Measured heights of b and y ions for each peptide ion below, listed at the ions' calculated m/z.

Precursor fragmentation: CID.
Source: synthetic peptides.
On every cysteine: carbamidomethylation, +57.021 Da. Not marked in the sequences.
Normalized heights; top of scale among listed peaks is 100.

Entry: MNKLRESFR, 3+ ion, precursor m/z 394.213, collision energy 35
175.119(1%) = y1
246.091(4%) = b2
322.187(3%) = y2
347.685(5%) = y5++
374.186(3%) = b3
386.710(2%) = b6++
404.227(15%) = y6++
409.219(3%) = y3
468.275(42%) = y7++
487.270(1%) = b4
503.761(1%) = b8++
525.296(100%) = y8++
538.262(2%) = y4

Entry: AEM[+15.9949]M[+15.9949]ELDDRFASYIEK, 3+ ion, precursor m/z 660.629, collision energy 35
201.087(4%) = b2
276.155(1%) = y2
276.655(1%) = y4++
348.122(5%) = b3
495.158(3%) = b4
507.274(15%) = y8++
552.303(1%) = y4
562.223(4%) = b9++
564.788(100%) = y9++
622.301(28%) = y10++
624.200(7%) = b5
635.758(4%) = b10++
639.335(77%) = y5
678.843(23%) = y11++
710.372(7%) = y6
714.792(1%) = b12++
737.284(5%) = b6
743.365(40%) = y12++
796.324(3%) = b13++
816.882(43%) = y13++
852.311(19%) = b7
852.866(8%) = b14++
857.440(5%) = y7
890.400(75%) = y14++
917.387(1%) = b15++
954.921(3%) = y15++
967.338(1%) = b8

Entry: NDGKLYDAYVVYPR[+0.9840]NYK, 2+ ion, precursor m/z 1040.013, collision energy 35
415.194(1%) = b4
424.219(35%) = y3
520.282(1%) = y8++
528.278(12%) = b5
581.304(3%) = y4
619.806(5%) = b11++
678.357(78%) = y5
691.341(17%) = b6
694.846(1%) = y11++
701.338(3%) = b12++
806.368(59%) = b7
828.407(4%) = b14++
841.420(85%) = y6
877.405(18%) = b8
885.428(8%) = b15++
896.967(11%) = y14++
925.478(82%) = y15++
940.489(50%) = y7
966.960(11%) = b16++
982.991(6%) = y16++
1139.537(56%) = b10
1202.620(28%) = y9
1238.605(61%) = b11
1273.658(53%) = y10
1388.684(31%) = y11
1401.668(100%) = b12
1498.721(1%) = b13
1551.748(21%) = y12
1664.832(14%) = y13
1769.849(3%) = b15
1792.927(1%) = y14

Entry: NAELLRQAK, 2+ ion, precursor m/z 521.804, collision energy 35
147.113(1%) = y1
186.087(29%) = b2
218.150(8%) = y2
251.658(3%) = y4++
308.200(4%) = y5++
315.130(39%) = b3
346.208(4%) = y3
349.203(1%) = b6++
364.742(10%) = y6++
413.233(8%) = b7++
428.214(17%) = b4
429.264(61%) = y7++
448.751(15%) = b8++
464.782(47%) = y8++
502.310(100%) = y4
541.298(7%) = b5
615.394(71%) = y5
697.399(22%) = b6
728.478(63%) = y6
825.458(21%) = b7
857.520(33%) = y7
896.495(57%) = b8
928.557(2%) = y8

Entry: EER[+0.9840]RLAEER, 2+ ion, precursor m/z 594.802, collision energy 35
175.119(13%) = y1
252.624(1%) = y4++
259.092(1%) = b2
286.643(4%) = b4++
304.162(60%) = y2
387.217(24%) = y6++
416.178(1%) = b3
433.204(5%) = y3
465.759(100%) = y7++
504.241(6%) = y4
507.746(1%) = b8++
530.281(27%) = y8++
572.279(8%) = b4
617.325(20%) = y5
685.363(2%) = b5
756.400(7%) = b6
773.426(7%) = y6
885.442(42%) = b7
1014.485(18%) = b8